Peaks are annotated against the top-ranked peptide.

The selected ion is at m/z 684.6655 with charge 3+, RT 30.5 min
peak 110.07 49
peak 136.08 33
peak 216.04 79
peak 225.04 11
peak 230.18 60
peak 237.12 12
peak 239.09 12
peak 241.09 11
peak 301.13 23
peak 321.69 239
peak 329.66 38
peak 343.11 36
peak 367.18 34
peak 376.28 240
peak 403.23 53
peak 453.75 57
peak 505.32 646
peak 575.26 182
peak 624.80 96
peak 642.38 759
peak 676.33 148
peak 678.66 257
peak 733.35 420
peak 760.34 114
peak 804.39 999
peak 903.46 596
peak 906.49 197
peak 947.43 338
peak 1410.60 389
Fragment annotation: y1+ +K(tmt) 376.28, y2+ +E 505.32, y3+ +H 642.38, y3++ 321.69, y4++ +Y 403.23, y5+ +T 906.49, y5++ 453.75, y6++ +Y(ph) 575.26, y7++ +V 624.80, b4+ 676.33, b5+ +G 733.35, b6+ +A 804.39, b7+ +V 903.46, b10+ +Y(ph)TY 1410.60, prec-H2O+++ 678.66, int(YH) 301.13, int(VY(ph)) 343.11, immonium H 110.07, immonium Y 136.08, immonium Y(ph) 216.04
Likeliest peptide: (tmt)-NC(cam)TAGAVY(ph)TYHEK(tmt)
Confidence: 99%
Modifications: a TMT 6/10/11-plex tag on the N-terminus, carbamidomethylation on C2, phosphorylation on Y8 and a TMT 6/10/11-plex tag on K13; Formula: C81[13C]8H137N20[15N]2O29PS; Mass error: +7.7 ppm; Intensity explained: 90%; Protein: Nitric oxide synthase-interacting protein (NOSIP, Q9Y314); Protein positions: 7-19; Protein's organism: Homo sapiens

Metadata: Species: Homo sapiens. Sample conditions: material: KRAS G12C lung cancer cell lines; genotype: KRAS G12C; extract: phosphotyrosine peptide enrichment (anti-pY-1000 and IMAC). Digestion protease: trypsin. Mass spectrometer: Q Exactive.